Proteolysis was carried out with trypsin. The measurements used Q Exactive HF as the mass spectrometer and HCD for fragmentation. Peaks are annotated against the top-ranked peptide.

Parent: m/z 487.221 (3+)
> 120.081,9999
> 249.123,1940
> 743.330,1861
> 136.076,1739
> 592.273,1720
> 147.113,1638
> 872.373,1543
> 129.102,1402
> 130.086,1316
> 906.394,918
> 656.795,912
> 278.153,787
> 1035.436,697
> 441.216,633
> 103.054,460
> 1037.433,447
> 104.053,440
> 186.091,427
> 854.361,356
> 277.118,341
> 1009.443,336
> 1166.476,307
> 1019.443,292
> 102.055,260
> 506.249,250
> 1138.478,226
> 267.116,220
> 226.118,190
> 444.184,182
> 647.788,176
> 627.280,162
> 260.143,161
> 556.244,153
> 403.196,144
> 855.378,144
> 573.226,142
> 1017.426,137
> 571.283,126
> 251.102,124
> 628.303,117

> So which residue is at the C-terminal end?
Lysine, symbol K.

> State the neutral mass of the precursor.
It is 1458.641 Da, since (m/z − 1.00728) × 3 gives that value.

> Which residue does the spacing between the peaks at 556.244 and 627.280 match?
It works out to 71.036, which fits alanine (A) (residue mass 71.037).

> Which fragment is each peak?
y1 at 147.11, y2 at 278.15, y3 at 441.22, y4 at 556.24, y5 at 627.28, y8++ at 506.25, y10++ at 592.27, y11++ at 656.80, b2 at 277.12, b9 at 1019.44, y1-H2O at 129.10, y1-NH3 at 130.09, y2-H2O at 260.14, y11-H2O++ at 647.79, a2 at 249.12, int(GDRD) at 444.18, immonium E at 102.06, immonium M at 104.05, immonium F at 120.08, immonium Y at 136.08

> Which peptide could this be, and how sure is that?
#1 FEGDRDLADYMK - high

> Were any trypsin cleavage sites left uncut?
Missed sites: 1, after R5.

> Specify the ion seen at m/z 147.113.
m/z 147.113: y1, the last residue (K), charge 1+.

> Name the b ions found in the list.
b2 and b9.